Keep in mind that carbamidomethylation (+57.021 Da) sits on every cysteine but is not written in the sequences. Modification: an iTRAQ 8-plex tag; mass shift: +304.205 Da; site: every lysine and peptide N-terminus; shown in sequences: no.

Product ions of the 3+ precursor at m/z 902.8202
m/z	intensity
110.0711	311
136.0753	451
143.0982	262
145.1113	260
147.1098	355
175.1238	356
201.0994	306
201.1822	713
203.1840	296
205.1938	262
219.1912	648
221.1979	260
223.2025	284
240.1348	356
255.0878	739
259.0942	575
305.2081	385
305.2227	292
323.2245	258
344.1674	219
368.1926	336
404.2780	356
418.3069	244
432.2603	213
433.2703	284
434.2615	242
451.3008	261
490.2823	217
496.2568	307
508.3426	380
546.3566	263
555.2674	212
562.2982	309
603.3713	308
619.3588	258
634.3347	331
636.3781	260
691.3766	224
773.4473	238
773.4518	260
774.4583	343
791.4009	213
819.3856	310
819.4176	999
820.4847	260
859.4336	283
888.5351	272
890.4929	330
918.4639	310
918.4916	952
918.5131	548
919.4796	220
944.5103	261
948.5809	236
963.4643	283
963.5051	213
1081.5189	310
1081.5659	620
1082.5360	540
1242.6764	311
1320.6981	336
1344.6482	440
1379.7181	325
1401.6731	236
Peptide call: EQGAEVYPAAQQMLIHQGK
Conf.: fairly confident
Monoisotopic mass: 2705.4420 Da
Backbone bonds with an ion: 7 of 18
Protein's organism: Arachis hypogaea
Observed mass: 2705.439 Da
Order taken from the database: Q2-E5, P8-A10, Q11-I15, H16-Q17, G18-K19
Peaks accounted for: 110.0711 immonium H; 136.0753 immonium Y; 240.1348 int. PAA; 368.1926 int. PAAQ; 434.2615 b1; 496.2568 int. PAAQQ; 508.3426 y2; 773.4518 y4; 819.4176 b5; 890.4929 a6; 918.4916 b6; 944.5103 y14++; 1081.5659 b7; 1320.6981 b10

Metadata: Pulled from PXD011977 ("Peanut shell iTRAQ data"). Species: Arachis hypogaea. Sample details: run type: fraction series; material: shell; extract: high-pH reversed-phase peptide fraction; itraq channels: mixed treatment conditions. Protease used: trypsin. The spectra were recorded on TripleTOF 5600.